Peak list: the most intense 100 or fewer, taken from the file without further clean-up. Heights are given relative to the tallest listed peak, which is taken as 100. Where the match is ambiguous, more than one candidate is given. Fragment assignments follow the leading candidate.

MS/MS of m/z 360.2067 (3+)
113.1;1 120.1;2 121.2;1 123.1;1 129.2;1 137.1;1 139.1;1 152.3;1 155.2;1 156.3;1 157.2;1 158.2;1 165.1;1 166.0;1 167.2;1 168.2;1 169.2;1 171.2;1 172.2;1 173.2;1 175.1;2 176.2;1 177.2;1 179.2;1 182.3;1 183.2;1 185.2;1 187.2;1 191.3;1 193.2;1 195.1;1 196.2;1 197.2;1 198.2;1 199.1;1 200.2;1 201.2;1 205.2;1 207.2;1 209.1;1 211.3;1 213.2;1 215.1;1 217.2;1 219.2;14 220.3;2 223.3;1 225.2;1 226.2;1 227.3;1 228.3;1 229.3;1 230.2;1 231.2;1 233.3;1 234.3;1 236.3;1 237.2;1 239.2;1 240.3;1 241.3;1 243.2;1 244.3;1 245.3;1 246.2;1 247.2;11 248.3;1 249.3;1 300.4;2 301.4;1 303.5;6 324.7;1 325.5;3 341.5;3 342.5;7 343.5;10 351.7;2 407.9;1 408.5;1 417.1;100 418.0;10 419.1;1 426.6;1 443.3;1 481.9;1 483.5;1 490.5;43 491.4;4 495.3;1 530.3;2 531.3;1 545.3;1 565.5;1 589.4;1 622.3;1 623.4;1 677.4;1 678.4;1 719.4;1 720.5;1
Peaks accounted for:
mz,ion
417.1,y7++
490.5,y8++ +F
247.2,b2 +VF
219.2,a2
120.1,imm. F
Best match: VFLPGFDKR
Confidence in the match: very strong, 99%
Modified residues: none; Monoisotopic mass: 1077.5971 Da; Share of listed intensity explained: 68%; Bonds covered: 2 of 8; Protein match: Slr1794 protein (slr1794, P72799); Residues: 307-315

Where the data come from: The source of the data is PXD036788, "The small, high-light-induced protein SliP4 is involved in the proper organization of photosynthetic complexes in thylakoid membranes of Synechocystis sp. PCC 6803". The sample comes from Synechocystis sp. PCC 6803. Anti-FLAG pull-down of SliP4:3xFLAG from solubilised membranes, clear-native/SDS-PAGE, Coomassie-stained bands/spots excised, in-gel trypsin digestion; LTQ Orbitrap Velos with CID ion-trap MS/MS. For digestion, trypsin was used. The instrument used was LTQ Orbitrap Velos. Fragment masses are of low resolution, good to about 0.5 m/z.